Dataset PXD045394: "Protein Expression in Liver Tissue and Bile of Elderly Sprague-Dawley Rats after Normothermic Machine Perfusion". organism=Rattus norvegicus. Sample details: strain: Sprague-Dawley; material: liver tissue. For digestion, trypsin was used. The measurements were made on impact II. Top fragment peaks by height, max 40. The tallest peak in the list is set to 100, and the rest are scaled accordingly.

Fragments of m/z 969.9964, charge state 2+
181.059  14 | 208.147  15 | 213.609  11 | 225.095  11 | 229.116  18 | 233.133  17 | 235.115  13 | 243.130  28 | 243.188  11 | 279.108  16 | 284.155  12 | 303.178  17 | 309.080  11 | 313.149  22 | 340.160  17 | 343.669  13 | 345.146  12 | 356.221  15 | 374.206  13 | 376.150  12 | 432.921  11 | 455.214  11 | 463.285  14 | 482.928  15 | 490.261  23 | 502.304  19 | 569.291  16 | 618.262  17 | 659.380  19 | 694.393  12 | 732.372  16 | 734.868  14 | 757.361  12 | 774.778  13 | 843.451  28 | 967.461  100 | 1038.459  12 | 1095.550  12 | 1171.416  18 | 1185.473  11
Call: LEIDPYLKPYAADFQR - 70% / anything else - 30%
Measured neutral mass: 1937.978 Da
Fragment annotation: 243.130 [b2], 303.178 [y2], 356.221 [b3], 374.206 [int(PYL)], 376.150 [int(DPY)], 455.214 [int(EIDP)], 734.868 [y12^2], 967.461 [y8], 1095.550 [y9]